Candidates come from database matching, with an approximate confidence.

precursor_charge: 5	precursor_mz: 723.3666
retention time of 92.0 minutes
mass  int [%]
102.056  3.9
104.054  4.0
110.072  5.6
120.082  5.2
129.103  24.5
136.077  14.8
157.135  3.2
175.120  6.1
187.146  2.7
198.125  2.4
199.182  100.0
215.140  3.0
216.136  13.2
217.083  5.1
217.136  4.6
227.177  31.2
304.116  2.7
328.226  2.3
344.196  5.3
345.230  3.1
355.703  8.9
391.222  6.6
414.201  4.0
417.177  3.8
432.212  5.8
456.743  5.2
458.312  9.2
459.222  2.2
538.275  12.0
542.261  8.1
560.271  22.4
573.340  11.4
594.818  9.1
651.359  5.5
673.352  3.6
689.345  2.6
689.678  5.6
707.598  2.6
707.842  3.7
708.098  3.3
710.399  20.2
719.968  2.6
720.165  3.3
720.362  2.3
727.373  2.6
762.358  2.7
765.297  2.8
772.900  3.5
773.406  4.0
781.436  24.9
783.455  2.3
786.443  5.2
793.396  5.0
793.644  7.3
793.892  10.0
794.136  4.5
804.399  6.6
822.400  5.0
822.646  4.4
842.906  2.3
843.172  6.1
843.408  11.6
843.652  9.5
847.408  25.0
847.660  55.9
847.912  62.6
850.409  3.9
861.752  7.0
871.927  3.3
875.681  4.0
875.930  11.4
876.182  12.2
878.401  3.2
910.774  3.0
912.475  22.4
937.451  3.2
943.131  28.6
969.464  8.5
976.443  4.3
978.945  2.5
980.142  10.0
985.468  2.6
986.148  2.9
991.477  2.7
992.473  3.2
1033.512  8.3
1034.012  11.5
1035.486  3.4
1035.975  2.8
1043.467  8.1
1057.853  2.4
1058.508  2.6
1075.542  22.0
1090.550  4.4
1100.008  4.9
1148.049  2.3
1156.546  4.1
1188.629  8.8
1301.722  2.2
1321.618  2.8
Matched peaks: y1 = 175.120; y3 = 345.230; y4 = 458.312; y5 = 573.340; y6 = 710.399; y6²⁺ = 355.703; y7 = 781.436; y7²⁺ = 391.222; y8 = 912.475; y8²⁺ = 456.743; y9 = 1075.542; y9²⁺ = 538.275; y10 = 1188.629; y10²⁺ = 594.818; y11 = 1301.722; y11²⁺ = 651.359; y13²⁺ = 772.900; y16²⁺ = 969.464; y17²⁺ = 1033.512; y17³⁺ = 689.345; y20³⁺ = 804.399; y22³⁺ = 861.752; y23³⁺ = 910.774; y24³⁺ = 943.131; b2 = 227.177; b3 = 328.226; b7 = 786.443; b20²⁺ = 1156.546; y9-NH3 = 1058.508; a2 = 199.182; int(IT-CO) = 187.146; int(SK-H2O) = 198.125; int(IT) = 215.140; int(SK) = 216.136; int(TD) = 217.083; int(TDS) = 304.116; int(SKQ) = 344.196; int(PFGD) = 417.177; int(TDSK) = 432.212; int(DSKQ) = 459.222; immonium E = 102.056; immonium M = 104.054; immonium H = 110.072; immonium F = 120.082; immonium Y = 136.077; y17³⁺ isotope = 689.678; y13²⁺ isotope = 773.406; y17²⁺ isotope = 1034.012
Proposed sequence: IITDSKQPFGDMTIKDYDNELLYMAHDLAVR
Match probability: 99%
Chemical formula: C160H250N40O51S2
Calculated monoisotopic mass: 3611.7640 Da
Protein match: ER degradation-enhancing alpha-mannosidase-like protein 1 (EDEM1, Q92611)
Position in protein: 240-270
Residues whose order the peaks leave open: D4-Q7, G10-D11, M12-I14, D16-D18, N19-E20, A29-V30

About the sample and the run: The sample was sourced from Homo sapiens. Conditions of this sample: extract: whole proteome; method: triplex SILAC (light/medium/heavy), basic reversed-phase fractionation, Q Exactive; silac mix: light DMSO, medium lenalidomide 1 uM, heavy lenalidomide 10 uM; fraction: 18. The proteins were cleaved with trypsin. Fragmentation = HCD.